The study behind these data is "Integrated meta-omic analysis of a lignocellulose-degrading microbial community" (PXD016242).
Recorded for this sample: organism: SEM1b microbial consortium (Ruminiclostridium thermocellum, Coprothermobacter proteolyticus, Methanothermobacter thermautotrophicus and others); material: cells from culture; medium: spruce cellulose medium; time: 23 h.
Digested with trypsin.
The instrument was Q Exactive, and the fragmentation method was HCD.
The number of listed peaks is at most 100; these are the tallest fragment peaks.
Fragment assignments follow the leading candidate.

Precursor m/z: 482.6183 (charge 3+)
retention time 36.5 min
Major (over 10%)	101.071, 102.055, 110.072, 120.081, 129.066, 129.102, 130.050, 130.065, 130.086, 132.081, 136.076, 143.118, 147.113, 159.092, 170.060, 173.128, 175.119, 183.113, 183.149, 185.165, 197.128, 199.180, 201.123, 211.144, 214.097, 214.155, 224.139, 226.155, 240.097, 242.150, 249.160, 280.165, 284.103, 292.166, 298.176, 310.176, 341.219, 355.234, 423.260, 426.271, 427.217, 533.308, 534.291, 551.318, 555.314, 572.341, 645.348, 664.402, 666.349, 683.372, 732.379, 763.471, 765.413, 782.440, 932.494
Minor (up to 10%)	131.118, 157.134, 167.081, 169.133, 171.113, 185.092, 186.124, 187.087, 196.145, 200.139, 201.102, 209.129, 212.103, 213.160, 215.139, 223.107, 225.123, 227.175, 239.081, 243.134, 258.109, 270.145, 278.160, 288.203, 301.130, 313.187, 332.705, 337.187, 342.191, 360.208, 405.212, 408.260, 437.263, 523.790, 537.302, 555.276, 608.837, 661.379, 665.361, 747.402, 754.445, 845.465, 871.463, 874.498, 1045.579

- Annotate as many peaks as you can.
  129.102 → y1-18
664.402 → y5
147.113 → y1
683.372 → b6
310.176 → y2
101.071 → Q immonium
136.076 → Y immonium
555.314 → b5
551.318 → y4
130.086 → y1-17
782.440 → b7
423.260 → y3
534.291 → y4-17
426.271 → b4
226.155 → b2
102.055 → E immonium
763.471 → y6
355.234 → internal-IQL
533.308 → y4-18
298.176 → internal-PSL
341.219 → internal-QVI
280.165 → internal-PSL-18
427.217 → internal-PSLE
765.413 → b7-17
292.166 → y2-18
666.349 → b6-17
405.212 → internal-QLY
537.302 → b5-18
665.361 → b6-18
342.191 → b6^2
555.276 → internal-PSLEQ
332.705 → y5^2
313.187 → b3
278.160 → b5^2
874.498 → y7-17
408.260 → b4-18
754.445 → a7
209.129 → b2-17

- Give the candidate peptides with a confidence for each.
  KPSLEQVIQLYK
Conf.: 0.99

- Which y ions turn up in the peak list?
  y1, y2, y3, y4, y5 and y6.

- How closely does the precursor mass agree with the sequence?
  m/z (calc) = 482.6169; error = +2.8 ppm.

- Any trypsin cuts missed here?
  None were missed.